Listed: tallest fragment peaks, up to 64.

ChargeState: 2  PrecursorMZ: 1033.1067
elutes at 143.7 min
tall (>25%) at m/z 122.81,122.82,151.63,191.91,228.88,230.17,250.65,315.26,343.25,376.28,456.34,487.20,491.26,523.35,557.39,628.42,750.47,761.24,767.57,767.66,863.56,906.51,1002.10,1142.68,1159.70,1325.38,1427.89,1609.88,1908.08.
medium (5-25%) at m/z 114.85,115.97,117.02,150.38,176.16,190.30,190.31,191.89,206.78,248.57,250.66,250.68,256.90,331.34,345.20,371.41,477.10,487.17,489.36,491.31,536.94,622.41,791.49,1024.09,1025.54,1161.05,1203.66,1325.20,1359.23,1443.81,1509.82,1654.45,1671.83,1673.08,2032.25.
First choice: (+229.16)-LITAYDQPALGAVFK(+229.16) 99%
PTMs: a TMT 6/10/11-plex tag on the N-terminus and a TMT 6/10/11-plex tag on K15; Calculated mass: 2064.2025 Da; Precursor error: -1.8 ppm; Share of listed intensity explained: 42%; Bond coverage: 11 of 14; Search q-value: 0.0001; Neutral mass: 2064.199 Da; Order not shown by the fragments: Q7-A9, G11-A12
Matched peaks:
m/z 230.17: cleaved tag
m/z 315.26: a1
m/z 343.25: b1
m/z 376.28: y1
m/z 456.34: b2
m/z 523.35: y2
m/z 557.39: b3
m/z 622.41: y3
m/z 628.42: b4
m/z 750.47: y5
m/z 791.49: b5
m/z 863.56: y6
m/z 906.51: b6
m/z 1024.09: precursor-H2O^2
m/z 1142.68: y9-NH3
m/z 1159.70: y9
m/z 1443.81: b12
m/z 1609.88: y13

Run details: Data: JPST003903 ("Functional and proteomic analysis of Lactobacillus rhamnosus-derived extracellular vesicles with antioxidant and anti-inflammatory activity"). Species sampled: Lacticaseibacillus rhamnosus. Sample details: strain: BS-Pro-8 (KCTC 15876BP); material: bacterial vesicles (extracellular vesicles and cell-derived vesicles, pooled); method: TMT 6-plex, nano-LC C18, Orbitrap Exploris 480; tmt channels: extracellular vesicles and cell-derived vesicles. Protein digestion was performed with trypsin. The peptide ions were fragmented by HCD.